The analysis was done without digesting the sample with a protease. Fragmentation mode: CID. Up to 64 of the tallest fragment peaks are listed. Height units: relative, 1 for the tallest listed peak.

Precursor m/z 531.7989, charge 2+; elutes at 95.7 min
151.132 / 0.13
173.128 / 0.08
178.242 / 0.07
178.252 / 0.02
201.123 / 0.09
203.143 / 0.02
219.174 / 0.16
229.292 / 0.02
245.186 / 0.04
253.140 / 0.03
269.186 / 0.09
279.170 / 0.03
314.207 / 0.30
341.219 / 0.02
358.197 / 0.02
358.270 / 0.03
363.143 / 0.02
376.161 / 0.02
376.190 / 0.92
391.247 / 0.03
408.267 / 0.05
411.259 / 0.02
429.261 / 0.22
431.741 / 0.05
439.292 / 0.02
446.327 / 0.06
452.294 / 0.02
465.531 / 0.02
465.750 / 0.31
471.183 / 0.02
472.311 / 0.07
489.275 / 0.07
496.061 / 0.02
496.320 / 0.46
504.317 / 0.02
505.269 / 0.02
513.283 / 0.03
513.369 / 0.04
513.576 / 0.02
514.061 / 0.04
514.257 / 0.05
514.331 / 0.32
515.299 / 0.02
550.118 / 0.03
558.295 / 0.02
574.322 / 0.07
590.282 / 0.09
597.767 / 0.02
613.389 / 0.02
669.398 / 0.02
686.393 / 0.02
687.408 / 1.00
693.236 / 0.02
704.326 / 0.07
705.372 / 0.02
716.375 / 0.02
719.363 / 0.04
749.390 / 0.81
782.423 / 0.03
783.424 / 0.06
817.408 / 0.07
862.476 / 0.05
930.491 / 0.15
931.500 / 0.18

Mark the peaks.
| m/z | ion |
|---|---|
| 173.128 | a2 |
| 201.123 | b2 |
| 314.207 | b3 |
| 376.190 | y3 |
| 411.259 | b4 |
| 489.275 | y4 |
| 574.322 | b5 |
| 669.398 | b6-H2O |
| 687.408 | b6 |
| 749.390 | y6 |
| 862.476 | y7 |
| 931.500 | b8 |

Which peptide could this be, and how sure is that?
#1 SLLPYLPM(+15.99)L, 99%
Likely also present: FLDDVNLIL, charge 2, m/z 531.30; its peaks: y2 245.186, y3 358.270, y4 472.311, b5 590.282, b6 704.326, b7 817.408, b8 930.491